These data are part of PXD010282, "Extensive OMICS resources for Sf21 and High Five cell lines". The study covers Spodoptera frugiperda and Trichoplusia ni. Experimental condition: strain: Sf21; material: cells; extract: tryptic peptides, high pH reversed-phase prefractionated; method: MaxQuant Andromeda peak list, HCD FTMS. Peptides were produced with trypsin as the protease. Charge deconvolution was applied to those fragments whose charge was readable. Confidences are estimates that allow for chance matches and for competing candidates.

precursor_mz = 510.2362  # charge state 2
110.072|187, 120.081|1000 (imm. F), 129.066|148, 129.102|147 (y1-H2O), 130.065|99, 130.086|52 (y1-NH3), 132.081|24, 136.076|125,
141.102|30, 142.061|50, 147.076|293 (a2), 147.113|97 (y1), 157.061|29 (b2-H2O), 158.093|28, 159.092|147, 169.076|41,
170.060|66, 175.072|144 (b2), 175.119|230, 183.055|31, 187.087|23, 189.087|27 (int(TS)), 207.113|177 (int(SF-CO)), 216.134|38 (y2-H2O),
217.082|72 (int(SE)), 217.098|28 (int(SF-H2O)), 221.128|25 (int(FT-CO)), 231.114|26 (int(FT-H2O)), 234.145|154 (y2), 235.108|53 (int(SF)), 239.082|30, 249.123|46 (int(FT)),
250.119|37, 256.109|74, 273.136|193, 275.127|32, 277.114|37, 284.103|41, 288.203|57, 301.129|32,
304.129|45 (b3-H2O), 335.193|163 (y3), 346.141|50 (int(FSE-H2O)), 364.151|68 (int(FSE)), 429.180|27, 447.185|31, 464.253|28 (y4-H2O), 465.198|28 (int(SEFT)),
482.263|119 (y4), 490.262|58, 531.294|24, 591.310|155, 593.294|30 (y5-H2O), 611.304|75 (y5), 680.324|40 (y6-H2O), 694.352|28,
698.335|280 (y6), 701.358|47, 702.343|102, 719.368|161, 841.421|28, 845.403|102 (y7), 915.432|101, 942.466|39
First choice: SSFSEFTSK (99%)
Modified residues: none; Molecular formula: C45H66N10O17; Monoisotopic mass: 1018.4607 Da; Explained intensity: 57%; From protein: Transcription elongation regulator 1 (LOC118278570, A0A9R0E6I0); Taxon: Spodoptera frugiperda; Order not fixed by the main ion series: none